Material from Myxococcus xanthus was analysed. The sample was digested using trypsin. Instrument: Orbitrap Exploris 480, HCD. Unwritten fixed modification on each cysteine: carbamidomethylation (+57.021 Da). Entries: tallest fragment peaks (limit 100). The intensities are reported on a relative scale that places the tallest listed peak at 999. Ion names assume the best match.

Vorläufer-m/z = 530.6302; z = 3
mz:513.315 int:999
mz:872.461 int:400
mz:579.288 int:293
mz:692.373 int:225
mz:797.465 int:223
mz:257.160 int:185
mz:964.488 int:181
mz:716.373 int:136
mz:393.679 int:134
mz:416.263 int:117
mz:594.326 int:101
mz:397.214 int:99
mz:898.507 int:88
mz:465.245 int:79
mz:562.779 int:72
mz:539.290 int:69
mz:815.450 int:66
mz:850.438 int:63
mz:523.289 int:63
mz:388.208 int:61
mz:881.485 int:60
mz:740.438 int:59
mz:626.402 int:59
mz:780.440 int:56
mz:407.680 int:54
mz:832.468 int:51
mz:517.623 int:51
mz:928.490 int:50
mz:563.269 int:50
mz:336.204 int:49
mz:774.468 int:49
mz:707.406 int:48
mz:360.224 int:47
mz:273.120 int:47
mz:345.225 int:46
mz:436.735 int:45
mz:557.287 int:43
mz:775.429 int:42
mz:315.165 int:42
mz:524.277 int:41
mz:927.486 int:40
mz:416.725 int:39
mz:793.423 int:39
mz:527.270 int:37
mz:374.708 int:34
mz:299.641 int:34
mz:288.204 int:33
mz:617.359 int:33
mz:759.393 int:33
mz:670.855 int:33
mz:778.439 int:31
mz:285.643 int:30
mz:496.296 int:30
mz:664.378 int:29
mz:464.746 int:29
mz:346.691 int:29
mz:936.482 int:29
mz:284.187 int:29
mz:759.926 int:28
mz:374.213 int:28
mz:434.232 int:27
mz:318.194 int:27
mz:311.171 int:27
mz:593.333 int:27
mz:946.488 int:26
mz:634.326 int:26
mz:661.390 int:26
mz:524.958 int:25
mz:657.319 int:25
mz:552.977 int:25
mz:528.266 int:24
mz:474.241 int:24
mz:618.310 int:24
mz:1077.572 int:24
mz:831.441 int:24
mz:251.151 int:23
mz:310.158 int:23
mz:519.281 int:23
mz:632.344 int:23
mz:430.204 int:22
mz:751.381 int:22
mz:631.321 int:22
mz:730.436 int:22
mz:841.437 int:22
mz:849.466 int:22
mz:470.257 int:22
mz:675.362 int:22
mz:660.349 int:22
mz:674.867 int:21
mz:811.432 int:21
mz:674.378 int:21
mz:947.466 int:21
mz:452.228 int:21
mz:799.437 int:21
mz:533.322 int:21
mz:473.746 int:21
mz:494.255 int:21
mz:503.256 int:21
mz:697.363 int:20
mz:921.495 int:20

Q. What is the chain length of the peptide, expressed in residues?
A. Number of residues: 15.

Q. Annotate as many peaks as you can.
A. 345.225 y3, 416.263 y4, 513.315 y5, 257.160 y5++, 626.402 y6, 740.438 y7, 797.465 y8, 898.507 y9, 336.204 b3, 465.245 b4, 579.288 b5, 692.373 b6, 346.691 b6++, 793.423 b7, 397.214 b7++, 850.438 b8, 964.488 b9, 1077.572 b10, 539.290 b10++, 780.440 y8-NH3, 881.485 y9-NH3, 318.194 b3-H2O, 388.208 b7-H2O++, 947.466 b9-NH3, 473.746 b9-H2O++, 664.378 a6, 524.958 parent-NH3+++, 273.120 int. TGN

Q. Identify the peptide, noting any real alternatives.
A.
  HVVENLTGNLPALGR, high

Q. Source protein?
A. Transcriptional regulator (BHS09_29075, A0AAE6G4E0), residues 182 to 196; the same sequence is also encoded elsewhere (other genes: 1).

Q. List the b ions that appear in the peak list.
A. b3, b4, b5, b6, b7, b8, b9 and b10.

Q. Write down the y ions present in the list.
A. y3, y4, y5, y6, y7, y8 and y9.